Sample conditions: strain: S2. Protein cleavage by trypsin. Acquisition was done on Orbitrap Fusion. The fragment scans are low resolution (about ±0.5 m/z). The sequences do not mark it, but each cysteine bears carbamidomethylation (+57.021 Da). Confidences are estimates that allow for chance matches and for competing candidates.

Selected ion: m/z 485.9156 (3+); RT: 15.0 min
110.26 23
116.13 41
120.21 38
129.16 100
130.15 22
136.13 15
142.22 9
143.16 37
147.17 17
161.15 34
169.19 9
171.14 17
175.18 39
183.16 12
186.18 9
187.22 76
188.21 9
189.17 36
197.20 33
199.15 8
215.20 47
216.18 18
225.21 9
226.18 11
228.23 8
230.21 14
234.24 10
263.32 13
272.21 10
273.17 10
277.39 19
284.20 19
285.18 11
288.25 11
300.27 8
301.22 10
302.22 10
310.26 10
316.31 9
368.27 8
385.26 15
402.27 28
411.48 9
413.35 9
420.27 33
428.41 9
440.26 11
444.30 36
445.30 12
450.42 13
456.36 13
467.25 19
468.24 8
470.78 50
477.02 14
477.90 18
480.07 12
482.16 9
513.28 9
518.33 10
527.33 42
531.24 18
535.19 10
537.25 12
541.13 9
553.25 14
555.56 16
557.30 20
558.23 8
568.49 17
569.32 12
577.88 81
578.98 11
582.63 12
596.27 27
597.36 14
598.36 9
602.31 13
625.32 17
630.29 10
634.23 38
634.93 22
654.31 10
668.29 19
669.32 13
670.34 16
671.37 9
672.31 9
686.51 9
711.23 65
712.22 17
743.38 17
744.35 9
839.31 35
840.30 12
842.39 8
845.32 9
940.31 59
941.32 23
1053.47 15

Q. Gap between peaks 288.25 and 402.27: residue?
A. They sit 114.02 apart, and that matches asparagine (N) (residue mass 114.04).

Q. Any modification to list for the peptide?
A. No, none to report.

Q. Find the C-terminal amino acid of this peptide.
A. That is arginine (R).

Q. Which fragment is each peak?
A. 175.18 -> y1 | 187.22 -> a2 | 197.20 -> b2-H2O | 215.20 -> b2 | 288.25 -> y2 | 402.27 -> y3 | 456.36 -> b5 | 470.78 -> b9++ | 480.07 -> precursor-H2O+++ | 630.29 -> y5 | 940.31 -> b9 | 941.32 -> b9 isotope

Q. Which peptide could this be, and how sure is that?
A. DVPSGKQNNNNIR
Assignment confidence: 90%
Also possible: -

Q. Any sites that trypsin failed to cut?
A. The peptide has 1, after K6.